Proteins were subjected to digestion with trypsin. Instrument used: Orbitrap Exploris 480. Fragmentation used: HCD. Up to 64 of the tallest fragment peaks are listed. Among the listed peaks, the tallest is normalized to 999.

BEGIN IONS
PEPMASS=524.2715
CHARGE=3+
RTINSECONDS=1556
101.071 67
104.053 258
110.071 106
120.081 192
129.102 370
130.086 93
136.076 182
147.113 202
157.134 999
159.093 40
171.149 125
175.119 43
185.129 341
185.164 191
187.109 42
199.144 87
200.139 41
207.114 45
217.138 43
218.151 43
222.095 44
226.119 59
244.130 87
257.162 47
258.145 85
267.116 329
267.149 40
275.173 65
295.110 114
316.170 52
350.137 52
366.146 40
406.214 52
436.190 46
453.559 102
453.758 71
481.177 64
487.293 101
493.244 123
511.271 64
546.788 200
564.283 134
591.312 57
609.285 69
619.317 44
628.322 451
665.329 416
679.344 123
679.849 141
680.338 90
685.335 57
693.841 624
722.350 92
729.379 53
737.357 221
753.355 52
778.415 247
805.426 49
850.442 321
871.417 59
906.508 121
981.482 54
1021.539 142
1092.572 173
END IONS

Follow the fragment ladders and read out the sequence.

The precursor has m/z 524.2715 and charge 3+, which gives a neutral mass of 1569.793 Da.

With water plus a proton (19.018) as the starting point, the y ladder from the C-terminus reads:
y1 147.113: +128.095 = K
y2 275.173: +128.060 = Q
y3 406.214: +131.041 = M
y4 493.244: +87.030 = S
y5 564.283: +71.039 = A
y6 665.329: +101.046 = T
y7 778.415: +113.086 = L/I
y8 906.508: +128.093 = K
y9 1021.539: +115.031 = D
y10 1092.572: +71.033 = A
The last y ion falls 478.23 short of MH+, which corresponds to an unassigned stretch

b ladder (N-terminus first), start = proton (1.007):
b2 185.129: +184.122 = a gap that fits A + L/I (order open)
b3 316.170: +131.041 = M

Between the cleavages of b 316.170 and y 1092.572, by the precursor mass: 163.07 = Y

Reading, N- to C-terminus: [184.122 Da]MYADKLTASMQK (unresolved stretches are given as masses). Any L could be I.

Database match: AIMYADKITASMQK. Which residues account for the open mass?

AI accounts for the 184.122 gap (calc. 184.121).
Whole peptide: calculated 1569.789 Da, measured 1569.793.

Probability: 0.99
Matched peaks:
101.071 → imm Q
104.053 → imm M
129.102 → y1-18
130.086 → y1-17
136.076 → imm Y
147.113 → y1
157.134 → a2
185.129 → b2
244.130 → internal-DK
257.162 → y2-18
258.145 → y2-17
267.116 → internal-MY-28
275.173 → y2
295.110 → internal-MY
316.170 → b3
350.137 → internal-YAD
366.146 → internal-MYA
406.214 → y3
453.758 → y8^2
481.177 → internal-MYAD
493.244 → y4
511.271 → y9^2
546.788 → y10^2
564.283 → y5
619.317 → y11-18^2
628.322 → y11^2
665.329 → y6
685.335 → y12-17^2
693.841 → y12^2
778.415 → y7
906.508 → y8
1021.539 → y9
1092.572 → y10